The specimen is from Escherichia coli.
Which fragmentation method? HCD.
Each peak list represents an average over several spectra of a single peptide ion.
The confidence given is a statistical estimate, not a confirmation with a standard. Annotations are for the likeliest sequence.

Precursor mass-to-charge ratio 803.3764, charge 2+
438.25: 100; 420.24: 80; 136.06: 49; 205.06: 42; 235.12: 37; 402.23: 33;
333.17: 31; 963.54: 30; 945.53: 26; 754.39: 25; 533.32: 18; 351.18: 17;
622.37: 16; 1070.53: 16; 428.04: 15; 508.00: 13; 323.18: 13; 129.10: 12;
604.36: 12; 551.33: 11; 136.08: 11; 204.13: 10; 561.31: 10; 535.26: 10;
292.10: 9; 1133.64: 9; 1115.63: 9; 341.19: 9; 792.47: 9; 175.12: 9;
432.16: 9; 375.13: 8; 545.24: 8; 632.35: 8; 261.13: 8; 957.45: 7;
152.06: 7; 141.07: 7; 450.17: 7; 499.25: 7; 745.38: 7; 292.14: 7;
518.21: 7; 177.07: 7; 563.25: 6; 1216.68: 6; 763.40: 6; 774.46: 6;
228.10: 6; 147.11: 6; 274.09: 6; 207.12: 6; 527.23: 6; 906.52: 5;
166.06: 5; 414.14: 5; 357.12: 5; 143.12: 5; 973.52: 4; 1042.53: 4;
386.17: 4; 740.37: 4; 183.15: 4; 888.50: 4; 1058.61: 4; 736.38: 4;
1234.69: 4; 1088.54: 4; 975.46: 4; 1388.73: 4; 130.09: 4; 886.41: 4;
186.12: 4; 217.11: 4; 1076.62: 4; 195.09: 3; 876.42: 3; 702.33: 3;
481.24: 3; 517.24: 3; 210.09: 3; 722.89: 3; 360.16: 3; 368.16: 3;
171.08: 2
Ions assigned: 147.11 -> y1 +K, 204.13 -> y2 +G, 341.19 -> y3 +H, 438.25 -> y4 +P, 551.33 -> y5 +I, 622.37 -> y6 +A, 792.47 -> y8 +GI, 906.52 -> y9 +N, 963.54 -> y10 +G, 1076.62 -> y11 +I, 1133.64 -> y12 +G, 205.06 -> b2 +M[Oxidation]G, 292.10 -> b3 +S, 129.10 -> y1-H2O, 130.09 -> y1-NH3, 186.12 -> y2-H2O, 323.18 -> y3-H2O, 420.24 -> y4-H2O, 1216.68 -> y13-H3PO4, 141.07 -> b2-CH4SO, 228.10 -> b3-CH4SO, 274.09 -> b3-H2O, 375.13 -> b4-H3PO4, 432.16 -> b5-H3PO4, 545.24 -> b6-H3PO4, 886.41 -> b10-H3PO4, 957.45 -> b11-H3PO4, 1070.53 -> b12-H3PO4, 177.07 -> a2, 754.39 -> p-H3PO4++, 292.14 -> PHG internal
Best match: M[Oxidation]GST[Phospho]GIGNGIAIPHGK
Probability correct: 70%
Alternative assignments: M[Oxidation]GS[Phospho]TGIGNGIAIPHGK, probability 30%
The site of the modification is ambiguous.
Species: Escherichia coli